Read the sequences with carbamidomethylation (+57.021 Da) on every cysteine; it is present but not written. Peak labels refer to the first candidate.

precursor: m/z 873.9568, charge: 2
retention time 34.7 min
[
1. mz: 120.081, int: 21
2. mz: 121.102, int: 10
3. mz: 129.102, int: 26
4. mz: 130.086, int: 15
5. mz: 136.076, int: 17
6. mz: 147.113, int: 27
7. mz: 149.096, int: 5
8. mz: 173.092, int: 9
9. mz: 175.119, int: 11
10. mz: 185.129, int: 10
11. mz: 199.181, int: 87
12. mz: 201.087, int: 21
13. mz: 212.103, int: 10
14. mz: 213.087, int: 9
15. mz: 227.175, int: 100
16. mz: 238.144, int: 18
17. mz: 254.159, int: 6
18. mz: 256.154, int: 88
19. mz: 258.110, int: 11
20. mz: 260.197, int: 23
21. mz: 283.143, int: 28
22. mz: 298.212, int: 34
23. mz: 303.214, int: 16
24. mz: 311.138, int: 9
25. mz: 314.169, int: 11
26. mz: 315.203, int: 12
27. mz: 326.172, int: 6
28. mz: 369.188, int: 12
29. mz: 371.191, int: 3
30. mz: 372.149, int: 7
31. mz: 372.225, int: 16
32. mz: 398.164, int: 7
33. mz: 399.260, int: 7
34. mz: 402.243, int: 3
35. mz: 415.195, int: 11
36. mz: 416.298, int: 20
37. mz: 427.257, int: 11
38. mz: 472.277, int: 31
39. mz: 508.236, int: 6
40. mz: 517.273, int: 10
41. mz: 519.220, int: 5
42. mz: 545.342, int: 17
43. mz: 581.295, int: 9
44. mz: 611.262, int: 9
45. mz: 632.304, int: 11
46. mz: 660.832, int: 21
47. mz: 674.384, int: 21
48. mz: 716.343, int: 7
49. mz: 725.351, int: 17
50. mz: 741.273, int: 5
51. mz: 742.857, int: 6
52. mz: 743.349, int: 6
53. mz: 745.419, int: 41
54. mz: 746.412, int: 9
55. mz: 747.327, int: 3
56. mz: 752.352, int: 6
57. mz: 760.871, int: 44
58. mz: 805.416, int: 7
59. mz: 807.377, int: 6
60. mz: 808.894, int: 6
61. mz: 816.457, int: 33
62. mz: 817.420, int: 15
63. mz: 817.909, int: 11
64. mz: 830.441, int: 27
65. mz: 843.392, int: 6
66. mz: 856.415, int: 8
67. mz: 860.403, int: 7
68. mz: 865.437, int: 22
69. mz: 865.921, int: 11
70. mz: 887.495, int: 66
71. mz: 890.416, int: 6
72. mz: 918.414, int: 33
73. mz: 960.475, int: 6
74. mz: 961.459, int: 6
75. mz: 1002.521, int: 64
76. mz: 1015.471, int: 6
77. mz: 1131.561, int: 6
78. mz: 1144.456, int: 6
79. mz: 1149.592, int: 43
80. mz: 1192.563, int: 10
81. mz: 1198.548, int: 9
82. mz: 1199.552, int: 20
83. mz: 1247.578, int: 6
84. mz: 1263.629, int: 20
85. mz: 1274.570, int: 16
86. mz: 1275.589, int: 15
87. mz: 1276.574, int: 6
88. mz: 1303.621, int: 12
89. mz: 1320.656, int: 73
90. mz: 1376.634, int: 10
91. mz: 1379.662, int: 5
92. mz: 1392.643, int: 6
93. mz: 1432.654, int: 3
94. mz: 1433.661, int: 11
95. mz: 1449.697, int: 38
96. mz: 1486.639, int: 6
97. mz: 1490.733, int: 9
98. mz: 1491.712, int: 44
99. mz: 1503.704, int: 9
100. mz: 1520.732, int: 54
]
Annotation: 147.113 y1 +K, 303.214 y2 +R, 416.298 y3 +I, 545.342 y4 +E, 674.384 y5 +E, 745.419 y6 +A, 816.457 y7 +A, 887.495 y8 +A, 1002.521 y9 +D, 1149.592 y10 +F, 1263.629 y11 +N, 1320.656 y12 +G, 660.832 y12++, 1449.697 y13 +E, 725.351 y13++, 1520.732 y14 +A, 760.871 y14++, 817.420 y15++ +L, 227.175 b2 +LL, 298.212 b3 +A, 427.257 b4 +E, 129.102 y1-H2O, 130.086 y1-NH3, 1303.621 y12-NH3, 716.343 y13-H2O++, 1503.704 y14-NH3, 752.352 y14-NH3++, 808.894 y15-NH3++, 581.295 b6-NH3, 843.392 b8-NH3, 199.181 a2, 399.260 a4, 865.437 prec-NH3++, 173.092 int. AE-CO, 185.129 int. LA, 201.087 int. AE, 258.110 int. AEG, 314.169 int. LAE, 371.191 int. LAEG, 372.149 int. AEGN, 120.081 Imm-F
Suggested sequence: LLAEGNFDAAAEEIRK (very strong, 99%)
Modified residues: none
Molecular formula: C76H123N21O26
Precursor mass error: +2.4 ppm
Matched intensity: 60%
Backbone bonds with an ion: 15 of 15
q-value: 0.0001
Protein: Tetratricopeptide repeat protein (MXAN_5319, Q1D1K3)
Taxon: Myxococcus xanthus
Order not shown by the fragments: none

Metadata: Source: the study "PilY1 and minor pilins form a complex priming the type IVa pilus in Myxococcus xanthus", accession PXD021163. The biological source of the sample is Myxococcus xanthus DK 1622. Sample details: strain: DK1622 derivative. Digestion protease: trypsin. The mass spectrometer was Q Exactive.